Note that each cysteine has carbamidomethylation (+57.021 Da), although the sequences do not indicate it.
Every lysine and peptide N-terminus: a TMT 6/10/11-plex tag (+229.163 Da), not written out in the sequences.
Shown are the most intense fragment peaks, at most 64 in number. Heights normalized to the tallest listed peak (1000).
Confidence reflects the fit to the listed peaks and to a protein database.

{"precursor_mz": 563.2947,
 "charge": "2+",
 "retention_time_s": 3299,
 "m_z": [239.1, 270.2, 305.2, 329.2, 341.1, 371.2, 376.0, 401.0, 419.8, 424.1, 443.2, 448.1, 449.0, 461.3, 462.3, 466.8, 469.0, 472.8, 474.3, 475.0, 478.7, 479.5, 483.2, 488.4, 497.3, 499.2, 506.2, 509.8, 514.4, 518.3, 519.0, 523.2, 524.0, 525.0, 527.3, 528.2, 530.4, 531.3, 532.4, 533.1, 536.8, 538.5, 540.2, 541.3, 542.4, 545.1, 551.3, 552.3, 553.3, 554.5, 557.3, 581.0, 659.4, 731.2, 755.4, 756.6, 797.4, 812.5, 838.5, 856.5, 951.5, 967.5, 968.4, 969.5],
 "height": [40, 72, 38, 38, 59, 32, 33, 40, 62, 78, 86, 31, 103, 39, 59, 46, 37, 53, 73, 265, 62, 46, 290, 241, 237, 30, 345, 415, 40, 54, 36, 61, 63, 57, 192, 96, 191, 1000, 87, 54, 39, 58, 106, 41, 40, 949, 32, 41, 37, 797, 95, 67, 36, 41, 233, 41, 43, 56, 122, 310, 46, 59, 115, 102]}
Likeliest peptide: VNPSQTHN (99%)
PTMs: only the fixed ones
Elemental formula: C44[13C]4H77N14[15N]O16
Bond coverage: 7 of 7
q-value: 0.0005
Neutral mass: 1124.575 Da
Specificity: one end was not made by the enzyme
Order not fixed by the main ion series: none
What each peak is:
270.2  y2
329.2  b1
371.2  y3
443.2  b2
497.3  b7^2
499.2  y4
523.2  b3-NH3
540.2  b3
541.3  b3 iso1
554.5  parent-H2O^2
755.4  b5
797.4  y7
838.5  b6-H2O
856.5  b6

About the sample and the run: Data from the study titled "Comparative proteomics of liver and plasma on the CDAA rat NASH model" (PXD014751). The specimen is from Rattus norvegicus. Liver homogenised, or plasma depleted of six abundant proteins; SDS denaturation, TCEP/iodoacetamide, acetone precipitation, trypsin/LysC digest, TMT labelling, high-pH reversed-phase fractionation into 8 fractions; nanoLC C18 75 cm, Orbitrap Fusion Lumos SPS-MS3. Sample details: strain: Han Wistar (RjHan:WI); time: 12 weeks on diet; diet: CDAA and CSAA animals mixed in one TMT plex. Digest: trypsin. MS/MS on Orbitrap Fusion Lumos, fragmentation by CID. Low-resolution MS/MS; allow 0.5 m/z on fragment masses.